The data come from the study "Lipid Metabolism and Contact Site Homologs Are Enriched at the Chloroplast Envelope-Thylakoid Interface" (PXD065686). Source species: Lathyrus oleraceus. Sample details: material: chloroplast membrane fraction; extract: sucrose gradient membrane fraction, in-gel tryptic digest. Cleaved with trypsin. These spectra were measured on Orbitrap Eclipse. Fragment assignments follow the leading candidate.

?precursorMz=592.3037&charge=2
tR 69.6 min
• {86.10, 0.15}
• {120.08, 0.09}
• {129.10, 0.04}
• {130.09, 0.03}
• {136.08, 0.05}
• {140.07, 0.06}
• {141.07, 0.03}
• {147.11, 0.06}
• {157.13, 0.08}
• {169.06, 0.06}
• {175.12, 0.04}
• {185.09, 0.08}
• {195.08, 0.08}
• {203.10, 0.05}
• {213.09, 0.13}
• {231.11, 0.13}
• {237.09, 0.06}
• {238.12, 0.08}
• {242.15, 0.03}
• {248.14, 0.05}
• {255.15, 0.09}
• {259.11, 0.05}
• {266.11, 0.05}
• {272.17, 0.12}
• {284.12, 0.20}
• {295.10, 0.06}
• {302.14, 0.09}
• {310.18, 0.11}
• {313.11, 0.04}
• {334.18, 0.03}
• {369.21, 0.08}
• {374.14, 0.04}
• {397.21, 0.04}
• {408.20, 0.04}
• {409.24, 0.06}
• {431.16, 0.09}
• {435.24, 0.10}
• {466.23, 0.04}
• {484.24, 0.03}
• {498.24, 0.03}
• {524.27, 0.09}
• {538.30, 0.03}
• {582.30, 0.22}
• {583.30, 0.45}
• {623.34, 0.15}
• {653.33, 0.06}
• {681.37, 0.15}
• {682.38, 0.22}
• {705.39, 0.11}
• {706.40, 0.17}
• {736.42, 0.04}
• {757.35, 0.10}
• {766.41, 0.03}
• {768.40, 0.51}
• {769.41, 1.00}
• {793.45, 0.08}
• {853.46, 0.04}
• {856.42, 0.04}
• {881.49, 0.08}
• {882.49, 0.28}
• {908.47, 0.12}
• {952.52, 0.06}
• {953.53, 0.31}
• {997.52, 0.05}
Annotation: {"147.11": "y1 +K", "310.18": "y2 +Y", "409.24": "y3 +V", "524.27": "y4 +D", "623.34": "y5 +V", "736.42": "y6 +L", "793.45": "y7 +G", "908.47": "y8 +D", "129.10": "y1-H2O", "130.09": "y1-NH3", "259.11": "b2-NH3", "374.14": "b3-NH3", "431.16": "b4-NH3", "757.35": "b7-H2O", "856.42": "b8-H2O", "248.14": "a2", "583.30": "p-H2O^2+", "86.10": "imm(L/I)", "120.08": "imm(F)", "136.08": "imm(Y)"}
Candidate peptides:
  QFDGLVDVYK	99%
Theoretical neutral mass: 1182.5921 Da
Explained intensity: 26%
Bond coverage: 8 of 9
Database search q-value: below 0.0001
From protein: ADP/ATP translocase (KIW84_044928, A0A9D5ATK2)
Location: 220-229
Likely also present: ETAISVFYPR (2+), giving y1 175.12, y2 272.17, b3 302.14, y3 435.24, y4 582.30, y5 681.37, y6 768.40, y7 881.49, y8 952.52